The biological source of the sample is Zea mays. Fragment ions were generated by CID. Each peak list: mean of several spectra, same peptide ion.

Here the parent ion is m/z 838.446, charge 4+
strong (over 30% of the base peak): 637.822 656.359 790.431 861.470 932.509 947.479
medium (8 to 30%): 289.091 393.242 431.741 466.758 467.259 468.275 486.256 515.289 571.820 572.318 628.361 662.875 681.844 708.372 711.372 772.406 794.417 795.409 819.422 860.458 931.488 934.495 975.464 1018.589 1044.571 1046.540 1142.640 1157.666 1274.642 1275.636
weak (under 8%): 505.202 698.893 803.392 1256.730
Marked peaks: 486.26 (y(5)), 656.36 (y(7)), 819.42 (y(8)), 947.48 (y(9)), 1046.54 (y(10)), 1274.64 (y(12)), 637.82 (y(12)(2+)), 468.28 (b(5)), 790.43 (b(9)), 861.47 (b(10)), 932.51 (b(11)), 1142.64 (b(13)), 795.41 (y(15)-H2O(2+)), 289.09 (int C(cam)AG), 1275.64 (y(12)+i)
Peptide call: VPASLPPAGAAPLLC(cam)AGVTVFSPMVQYGLNAPGK
Estimated confidence: fairly high
Formula: C153H244N38O42S2 | Monoisotopic mass: 3349.7567 Da | Explained intensity: 59% | Backbone bonds with an ion: 11 of 33 | Order taken from the database: V1-L5, P6-G9, P12-L13, L14-S22, P23-M24, G28-L29, N30-K34